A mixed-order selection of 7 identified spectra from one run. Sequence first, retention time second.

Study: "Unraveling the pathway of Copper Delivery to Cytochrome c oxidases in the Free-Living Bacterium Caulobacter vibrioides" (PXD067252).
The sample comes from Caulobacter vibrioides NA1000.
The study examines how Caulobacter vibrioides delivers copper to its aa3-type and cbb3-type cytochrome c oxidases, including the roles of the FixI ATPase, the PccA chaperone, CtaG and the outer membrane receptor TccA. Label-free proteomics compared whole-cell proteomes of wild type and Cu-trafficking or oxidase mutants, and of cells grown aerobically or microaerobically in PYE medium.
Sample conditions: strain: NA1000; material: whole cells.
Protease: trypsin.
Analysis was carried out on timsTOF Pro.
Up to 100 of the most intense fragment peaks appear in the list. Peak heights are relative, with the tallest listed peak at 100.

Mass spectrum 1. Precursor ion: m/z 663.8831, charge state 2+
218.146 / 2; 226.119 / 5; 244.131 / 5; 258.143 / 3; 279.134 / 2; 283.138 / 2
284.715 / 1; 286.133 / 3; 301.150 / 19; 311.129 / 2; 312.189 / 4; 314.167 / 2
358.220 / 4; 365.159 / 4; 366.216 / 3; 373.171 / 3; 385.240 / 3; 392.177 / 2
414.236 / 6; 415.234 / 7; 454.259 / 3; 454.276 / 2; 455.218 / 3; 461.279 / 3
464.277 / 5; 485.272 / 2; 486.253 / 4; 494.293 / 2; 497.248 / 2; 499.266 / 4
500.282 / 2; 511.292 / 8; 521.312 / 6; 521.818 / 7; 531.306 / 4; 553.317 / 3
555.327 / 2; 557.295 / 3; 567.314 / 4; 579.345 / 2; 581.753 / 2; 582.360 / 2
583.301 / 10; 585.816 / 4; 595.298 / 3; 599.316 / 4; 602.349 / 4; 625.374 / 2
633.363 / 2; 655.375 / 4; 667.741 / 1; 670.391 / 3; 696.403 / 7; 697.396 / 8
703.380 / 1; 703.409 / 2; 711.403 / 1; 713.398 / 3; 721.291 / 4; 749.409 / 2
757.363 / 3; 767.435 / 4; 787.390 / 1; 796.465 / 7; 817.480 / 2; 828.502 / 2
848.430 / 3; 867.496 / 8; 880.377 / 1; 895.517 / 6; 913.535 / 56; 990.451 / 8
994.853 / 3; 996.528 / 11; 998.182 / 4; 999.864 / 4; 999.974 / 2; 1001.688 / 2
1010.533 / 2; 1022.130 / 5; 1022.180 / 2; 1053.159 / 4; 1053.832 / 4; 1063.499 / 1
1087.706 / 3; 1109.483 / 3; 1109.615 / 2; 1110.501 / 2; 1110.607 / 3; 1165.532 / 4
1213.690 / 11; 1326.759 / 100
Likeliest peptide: IGDKPITAAELAK, probability 0.99
Fragment assignments:
- 218.15: y_2
- 226.12: int. TAA-H2O
- 244.13: int. TAA
- 258.14: a_3
- 301.15: int. GDK
- 312.19: int. PIT
- 373.17: int. TAAE
- 414.24: b_4
- 511.29: b_5
- 521.31: y_10^2+
- 521.82: y_10^2+ M+1
- 531.31: y_5
- 602.35: y_6
- 655.38: p-NH3^2+
- 703.41: y_7
- 796.47: b_8
- 867.50: b_9
- 895.52: y_9-H2O
- 913.54: y_9
- 996.53: b_10
- 1109.62: b_11
- 1213.69: y_12
- 1326.76: p
RT (min): 40.5

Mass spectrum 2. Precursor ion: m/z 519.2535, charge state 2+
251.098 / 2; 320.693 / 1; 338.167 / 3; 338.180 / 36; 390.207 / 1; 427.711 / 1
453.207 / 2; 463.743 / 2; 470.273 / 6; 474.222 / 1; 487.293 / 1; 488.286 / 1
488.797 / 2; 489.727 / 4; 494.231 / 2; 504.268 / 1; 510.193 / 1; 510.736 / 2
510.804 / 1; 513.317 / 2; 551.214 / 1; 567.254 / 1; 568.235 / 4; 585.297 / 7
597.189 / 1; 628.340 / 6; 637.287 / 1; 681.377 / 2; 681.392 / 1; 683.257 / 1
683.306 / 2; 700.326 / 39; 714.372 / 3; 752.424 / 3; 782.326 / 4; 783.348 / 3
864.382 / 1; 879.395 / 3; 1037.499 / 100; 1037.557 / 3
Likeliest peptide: VRVDDDYR, probability 0.99
Fragment assignments:
- 338.18: y_2
- 453.21: y_3
- 470.27: b_4
- 510.74: p-NH3^2+
- 551.21: y_4-NH3
- 568.24: y_4
- 585.30: b_5
- 683.26: y_5
- 683.31: b_6-NH3
- 700.33: b_6
- 782.33: y_6
- 1037.50: p
RT (min): 16.3

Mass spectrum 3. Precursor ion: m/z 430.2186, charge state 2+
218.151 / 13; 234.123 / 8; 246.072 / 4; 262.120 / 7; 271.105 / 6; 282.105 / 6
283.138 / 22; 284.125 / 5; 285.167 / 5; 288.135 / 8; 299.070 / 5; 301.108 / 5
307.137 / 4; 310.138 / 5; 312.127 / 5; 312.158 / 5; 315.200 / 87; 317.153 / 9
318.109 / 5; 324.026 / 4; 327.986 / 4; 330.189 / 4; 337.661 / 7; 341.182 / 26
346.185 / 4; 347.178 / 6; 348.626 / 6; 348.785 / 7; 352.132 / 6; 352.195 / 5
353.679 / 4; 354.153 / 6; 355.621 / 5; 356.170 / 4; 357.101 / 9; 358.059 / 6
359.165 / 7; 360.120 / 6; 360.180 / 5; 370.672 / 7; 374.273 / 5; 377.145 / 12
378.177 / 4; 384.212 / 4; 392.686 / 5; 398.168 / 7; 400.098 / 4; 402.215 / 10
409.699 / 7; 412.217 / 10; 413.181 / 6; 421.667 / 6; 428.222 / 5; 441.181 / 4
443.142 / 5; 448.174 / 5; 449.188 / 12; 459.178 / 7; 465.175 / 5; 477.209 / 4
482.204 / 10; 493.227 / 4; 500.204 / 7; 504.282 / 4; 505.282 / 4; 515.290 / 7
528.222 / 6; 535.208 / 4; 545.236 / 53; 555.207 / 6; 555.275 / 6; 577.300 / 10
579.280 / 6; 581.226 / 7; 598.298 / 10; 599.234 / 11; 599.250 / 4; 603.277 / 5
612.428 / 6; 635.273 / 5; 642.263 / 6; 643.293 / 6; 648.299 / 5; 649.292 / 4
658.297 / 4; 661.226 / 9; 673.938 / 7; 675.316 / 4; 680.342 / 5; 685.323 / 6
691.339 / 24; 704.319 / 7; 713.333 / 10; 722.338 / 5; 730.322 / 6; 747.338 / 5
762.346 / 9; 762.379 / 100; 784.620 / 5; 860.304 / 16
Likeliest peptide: PANFDPAK, probability 0.98
Fragment assignments:
- 218.15: y_2
- 283.14: b_3
- 284.13: int. DPA
- 315.20: y_3
- 337.66: y_6-NH3^2+
- 377.15: int. NFD
- 412.22: y_4-H2O
- 413.18: b_4-NH3
- 545.24: b_5
- 577.30: y_5
- 691.34: y_6
- 713.33: b_7
- 762.38: y_7
RT (min): 19.3

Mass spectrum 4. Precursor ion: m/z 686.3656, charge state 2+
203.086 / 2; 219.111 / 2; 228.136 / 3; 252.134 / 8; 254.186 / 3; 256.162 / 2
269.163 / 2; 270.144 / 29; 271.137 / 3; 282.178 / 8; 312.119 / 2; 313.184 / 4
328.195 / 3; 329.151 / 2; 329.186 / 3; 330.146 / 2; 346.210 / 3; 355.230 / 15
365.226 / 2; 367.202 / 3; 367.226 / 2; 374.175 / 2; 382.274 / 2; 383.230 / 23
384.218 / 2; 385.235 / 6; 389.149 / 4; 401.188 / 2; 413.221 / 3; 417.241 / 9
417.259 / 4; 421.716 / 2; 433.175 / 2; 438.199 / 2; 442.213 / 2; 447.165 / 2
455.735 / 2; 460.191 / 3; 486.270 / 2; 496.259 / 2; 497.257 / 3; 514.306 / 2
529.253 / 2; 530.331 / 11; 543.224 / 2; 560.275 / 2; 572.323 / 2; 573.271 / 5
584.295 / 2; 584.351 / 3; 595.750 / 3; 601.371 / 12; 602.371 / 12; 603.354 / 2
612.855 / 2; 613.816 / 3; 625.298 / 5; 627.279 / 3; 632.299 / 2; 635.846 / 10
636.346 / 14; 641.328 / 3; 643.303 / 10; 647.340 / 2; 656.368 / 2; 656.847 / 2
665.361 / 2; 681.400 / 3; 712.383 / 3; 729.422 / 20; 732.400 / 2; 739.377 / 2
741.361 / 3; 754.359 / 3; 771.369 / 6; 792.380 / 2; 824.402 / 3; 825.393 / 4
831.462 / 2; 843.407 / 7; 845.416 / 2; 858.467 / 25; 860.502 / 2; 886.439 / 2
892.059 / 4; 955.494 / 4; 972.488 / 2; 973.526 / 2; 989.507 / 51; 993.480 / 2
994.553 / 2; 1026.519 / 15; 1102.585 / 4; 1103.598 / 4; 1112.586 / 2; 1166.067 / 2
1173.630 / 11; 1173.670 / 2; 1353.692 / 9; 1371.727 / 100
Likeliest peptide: TPAIMEQALAQAK, probability 0.99
Fragment assignments:
- 252.13: b_3-H2O
- 270.14: b_3
- 313.18: int. QAL
- 328.20: y_3-H2O
- 329.19: y_3-NH3
- 346.21: y_3
- 374.18: int. IME
- 383.23: b_4
- 389.15: int. MEQ
- 413.22: int. PAIM
- 417.24: y_4
- 496.26: b_5-H2O
- 530.33: y_5
- 584.35: y_6-NH3
- 601.37: y_6
- 625.30: b_6-H2O
- 635.85: y_12^2+
- 636.35: y_12^2+ M+1
- 643.30: b_6
- 729.42: y_7
- 771.37: b_7
- 824.40: b_8-H2O
- 825.39: b_8-NH3
- 858.47: y_8
- 955.49: b_9
- 972.49: y_9-NH3
- 989.51: y_9
- 1026.52: b_10
- 1102.59: y_10
- 1173.63: y_11
- 1371.73: p
RT (min): 43.8

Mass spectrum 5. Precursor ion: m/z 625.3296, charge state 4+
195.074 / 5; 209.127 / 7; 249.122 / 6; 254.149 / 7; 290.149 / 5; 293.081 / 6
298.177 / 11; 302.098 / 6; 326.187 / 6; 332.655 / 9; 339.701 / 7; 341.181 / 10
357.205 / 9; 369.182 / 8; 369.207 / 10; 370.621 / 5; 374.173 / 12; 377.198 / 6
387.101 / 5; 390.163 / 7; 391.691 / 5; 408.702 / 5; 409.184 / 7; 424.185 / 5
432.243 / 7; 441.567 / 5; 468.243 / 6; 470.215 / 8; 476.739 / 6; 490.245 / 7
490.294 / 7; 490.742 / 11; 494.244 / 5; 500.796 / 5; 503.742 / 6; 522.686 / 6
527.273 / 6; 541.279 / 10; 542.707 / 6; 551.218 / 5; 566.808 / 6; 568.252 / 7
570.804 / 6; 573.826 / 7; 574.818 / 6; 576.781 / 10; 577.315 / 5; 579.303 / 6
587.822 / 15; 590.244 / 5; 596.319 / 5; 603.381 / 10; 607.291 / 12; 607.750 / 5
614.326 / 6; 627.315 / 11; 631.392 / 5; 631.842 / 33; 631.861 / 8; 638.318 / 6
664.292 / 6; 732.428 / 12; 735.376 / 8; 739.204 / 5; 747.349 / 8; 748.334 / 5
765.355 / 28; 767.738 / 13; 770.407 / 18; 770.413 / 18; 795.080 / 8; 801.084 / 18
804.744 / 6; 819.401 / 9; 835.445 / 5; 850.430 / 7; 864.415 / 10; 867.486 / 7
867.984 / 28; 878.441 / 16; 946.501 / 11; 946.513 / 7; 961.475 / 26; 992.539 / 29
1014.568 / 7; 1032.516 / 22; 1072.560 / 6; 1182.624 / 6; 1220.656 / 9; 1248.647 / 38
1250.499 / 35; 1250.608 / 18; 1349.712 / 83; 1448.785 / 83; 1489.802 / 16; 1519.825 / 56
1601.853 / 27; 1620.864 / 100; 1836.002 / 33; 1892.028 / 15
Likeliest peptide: PTGVDHGTITAVSGGRPYEITTLR, probability 0.99
Fragment assignments:
- 332.66: b_7^2+
- 374.17: b_8-H2O^2+
- 390.16: int. PYE
- 409.18: int. GVDH
- 490.25: b_10^2+
- 490.29: y_4
- 574.82: y_9^2+
- 603.38: y_5
- 607.29: b_6
- 631.84: y_11^2+
- 638.32: b_14-H2O^2+
- 664.29: b_7
- 732.43: y_6
- 747.35: b_8-H2O
- 765.36: b_8
- 801.08: y_23^3+
- 867.49: y_16^2+
- 878.44: b_9
- 946.51: y_18^2+
- 961.48: b_10-H2O
- 992.54: y_8
- 1032.52: b_11-H2O
- 1072.56: y_20^2+
- 1349.71: y_12
- 1448.79: y_13
- 1519.83: y_14
- 1620.86: y_15
- 1892.03: y_18
RT (min): 35.5

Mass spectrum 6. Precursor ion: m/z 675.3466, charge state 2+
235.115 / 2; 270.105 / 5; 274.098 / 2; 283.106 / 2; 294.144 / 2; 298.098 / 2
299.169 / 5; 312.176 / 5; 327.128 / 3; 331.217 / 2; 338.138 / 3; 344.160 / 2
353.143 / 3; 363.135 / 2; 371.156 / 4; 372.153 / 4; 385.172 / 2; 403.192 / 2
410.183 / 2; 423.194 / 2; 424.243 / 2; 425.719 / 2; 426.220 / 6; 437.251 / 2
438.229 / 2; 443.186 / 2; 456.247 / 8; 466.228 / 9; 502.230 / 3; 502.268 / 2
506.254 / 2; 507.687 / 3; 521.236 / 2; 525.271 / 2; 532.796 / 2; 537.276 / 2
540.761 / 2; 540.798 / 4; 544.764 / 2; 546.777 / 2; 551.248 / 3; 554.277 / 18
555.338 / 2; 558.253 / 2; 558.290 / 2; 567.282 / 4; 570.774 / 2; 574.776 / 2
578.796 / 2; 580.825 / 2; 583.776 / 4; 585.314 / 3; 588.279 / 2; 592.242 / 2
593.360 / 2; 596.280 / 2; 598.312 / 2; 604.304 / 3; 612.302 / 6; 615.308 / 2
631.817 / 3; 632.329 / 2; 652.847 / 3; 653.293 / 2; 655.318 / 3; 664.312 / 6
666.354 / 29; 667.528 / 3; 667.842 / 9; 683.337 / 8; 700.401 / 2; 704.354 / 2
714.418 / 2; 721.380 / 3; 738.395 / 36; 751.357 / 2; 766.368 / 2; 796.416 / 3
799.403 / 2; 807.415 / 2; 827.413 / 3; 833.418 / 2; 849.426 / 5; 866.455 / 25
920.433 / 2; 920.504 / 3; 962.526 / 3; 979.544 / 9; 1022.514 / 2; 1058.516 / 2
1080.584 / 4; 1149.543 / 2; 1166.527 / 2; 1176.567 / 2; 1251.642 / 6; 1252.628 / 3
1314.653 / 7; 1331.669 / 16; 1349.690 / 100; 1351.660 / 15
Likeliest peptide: PGDTLQAIQNHR, probability 0.99
Fragment assignments:
- 270.11: b_3
- 312.18: y_2
- 353.14: b_4-H2O
- 371.16: b_4
- 426.22: y_3
- 466.23: b_5-H2O
- 540.80: y_9^2+
- 554.28: y_4
- 598.31: y_10^2+
- 612.30: b_6
- 666.35: p-H2O^2+
- 683.34: b_7
- 721.38: y_6-NH3
- 738.40: y_6
- 796.42: b_8
- 849.43: y_7-NH3
- 866.46: y_7
- 962.53: y_8-NH3
- 979.54: y_8
- 1080.58: y_9
- 1252.63: y_11
- 1349.69: p
RT (min): 32.9

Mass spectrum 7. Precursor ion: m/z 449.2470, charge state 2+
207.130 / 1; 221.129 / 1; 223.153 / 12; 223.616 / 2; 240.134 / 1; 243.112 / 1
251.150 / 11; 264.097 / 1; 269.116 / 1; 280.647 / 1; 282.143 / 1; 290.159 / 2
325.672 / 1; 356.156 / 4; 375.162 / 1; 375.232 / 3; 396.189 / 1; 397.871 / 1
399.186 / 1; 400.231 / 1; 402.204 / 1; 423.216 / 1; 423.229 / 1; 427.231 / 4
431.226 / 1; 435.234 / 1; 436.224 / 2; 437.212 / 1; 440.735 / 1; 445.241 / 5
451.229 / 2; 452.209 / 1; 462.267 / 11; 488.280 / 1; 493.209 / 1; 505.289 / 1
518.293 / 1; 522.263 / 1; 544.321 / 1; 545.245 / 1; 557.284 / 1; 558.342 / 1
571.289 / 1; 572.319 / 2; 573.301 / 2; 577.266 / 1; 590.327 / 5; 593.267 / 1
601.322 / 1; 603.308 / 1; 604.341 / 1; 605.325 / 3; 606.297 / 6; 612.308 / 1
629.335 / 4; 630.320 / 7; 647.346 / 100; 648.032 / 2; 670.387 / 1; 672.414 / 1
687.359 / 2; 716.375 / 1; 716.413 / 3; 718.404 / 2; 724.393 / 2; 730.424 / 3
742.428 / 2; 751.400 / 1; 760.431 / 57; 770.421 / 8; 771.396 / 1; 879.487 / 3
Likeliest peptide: HLGQSTVR, probability 0.99
Fragment assignments:
- 223.15: a_2
- 251.15: b_2
- 290.16: b_3-H2O
- 375.23: y_3
- 440.74: p-NH3^2+
- 445.24: y_4-NH3
- 462.27: y_4
- 572.32: y_5-H2O
- 573.30: y_5-NH3
- 590.33: y_5
- 606.30: b_6-H2O
- 629.34: y_6-H2O
- 630.32: y_6-NH3
- 647.35: y_6
- 742.43: y_7-H2O
- 760.43: y_7
RT (min): 35.9